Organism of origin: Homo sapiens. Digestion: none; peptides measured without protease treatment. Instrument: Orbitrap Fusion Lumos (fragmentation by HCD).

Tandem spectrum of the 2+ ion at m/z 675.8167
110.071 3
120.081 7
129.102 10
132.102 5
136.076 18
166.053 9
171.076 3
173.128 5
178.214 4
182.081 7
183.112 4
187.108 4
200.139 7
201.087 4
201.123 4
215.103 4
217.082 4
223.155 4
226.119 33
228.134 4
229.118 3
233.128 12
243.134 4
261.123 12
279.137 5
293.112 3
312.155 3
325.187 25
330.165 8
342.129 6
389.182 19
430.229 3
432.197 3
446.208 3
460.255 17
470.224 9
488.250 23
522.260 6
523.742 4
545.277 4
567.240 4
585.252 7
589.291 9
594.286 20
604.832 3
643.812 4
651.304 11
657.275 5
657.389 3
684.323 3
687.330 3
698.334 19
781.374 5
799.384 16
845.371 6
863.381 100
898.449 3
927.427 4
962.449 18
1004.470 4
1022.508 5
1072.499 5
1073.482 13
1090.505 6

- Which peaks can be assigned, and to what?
  immonium Y 136.076 | y1 166.053 | internal QV-CO 200.139 | internal DL-CO 201.123 | internal PQ 226.119 | internal QV 228.134 | internal DL 229.118 | a2 233.128 | b2 261.123 | y2 279.137 | internal VPD 312.155 | internal PQV 325.187 | y3-CH4SO 330.165 | internal PDE 342.129 | b3 389.182 | y7^2+ 432.197 | a4 460.255 | internal PDEK 470.224 | b4 488.250 | y4 522.260 | internal PDEKD 585.252 | y10^2+ 594.286 | parent-CH4SO^2+ 643.812 | y5 651.304 | internal PDEKDL 698.334 | y7-CH4SO 799.384 | y7-H2O 845.371 | y7 863.381 | y8-CH4SO 898.449 | y8 962.449 | b9 1072.499 | y9-NH3 1073.482 | y9 1090.505

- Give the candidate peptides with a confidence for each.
  YPQVPDEKDLM[+15.9949]
Est. probability: 99%
Alternatives: none

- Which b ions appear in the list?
  b2, b3, b4 and b9.